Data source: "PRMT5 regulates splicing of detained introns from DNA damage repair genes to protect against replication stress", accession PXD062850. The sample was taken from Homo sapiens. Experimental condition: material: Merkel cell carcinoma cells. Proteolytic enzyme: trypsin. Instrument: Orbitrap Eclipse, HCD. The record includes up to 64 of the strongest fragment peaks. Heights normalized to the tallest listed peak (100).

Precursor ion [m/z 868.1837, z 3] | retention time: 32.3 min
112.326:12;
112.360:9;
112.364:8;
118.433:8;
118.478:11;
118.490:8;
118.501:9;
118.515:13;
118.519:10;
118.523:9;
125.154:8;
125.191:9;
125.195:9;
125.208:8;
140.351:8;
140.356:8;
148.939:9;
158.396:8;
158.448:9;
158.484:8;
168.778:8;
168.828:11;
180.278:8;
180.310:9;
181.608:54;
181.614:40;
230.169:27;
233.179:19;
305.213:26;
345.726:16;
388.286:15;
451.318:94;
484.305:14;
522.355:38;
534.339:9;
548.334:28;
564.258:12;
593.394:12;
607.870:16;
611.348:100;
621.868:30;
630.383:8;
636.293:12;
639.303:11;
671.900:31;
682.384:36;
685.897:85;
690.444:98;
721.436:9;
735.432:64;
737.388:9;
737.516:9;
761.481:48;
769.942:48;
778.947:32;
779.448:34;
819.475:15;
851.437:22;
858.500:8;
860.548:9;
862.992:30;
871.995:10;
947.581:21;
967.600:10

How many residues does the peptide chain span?
16 residues.

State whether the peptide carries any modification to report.
Yes, list a TMTpro tag on the N-terminus, a TMTpro tag on K1 and a TMTpro tag on K16.

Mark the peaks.
y4: 690.444
y1: 451.318
b6(2+): 685.897
b7(2+): 735.432
b8-H2O(2+): 769.942
y5: 761.481
y2: 522.355
b8(2+)+i: 779.448
b8(2+): 778.947
y11-H2O(2+): 671.900
b10-H2O(2+): 862.992
b5(2+): 621.868
b4(2+): 548.334
tag ion: 305.213
y7: 947.581
y4(2+): 345.726
y10-H2O(2+): 607.870
b9-H2O(2+): 819.475
b3(2+): 484.305
y3: 593.394
b3: 967.600
b10(2+): 871.995
b1: 737.516
y6: 860.548

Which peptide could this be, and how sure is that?
[TMTpro]-K[TMTpro]TEQFQVSVSVAPAAK[TMTpro] (0.99)

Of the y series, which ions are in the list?
y1, y2, y3, y4, y5, y6 and y7.

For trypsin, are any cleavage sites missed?
Yes, 1; the enzyme did not cut after K1.

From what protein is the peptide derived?
Inter-alpha-trypsin inhibitor heavy chain H4 (ITIH4, Q3T052, Bos taurus), residues 125 to 140.

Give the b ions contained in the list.
b1, b3, b4, b5, b6, b7, b8 and b10.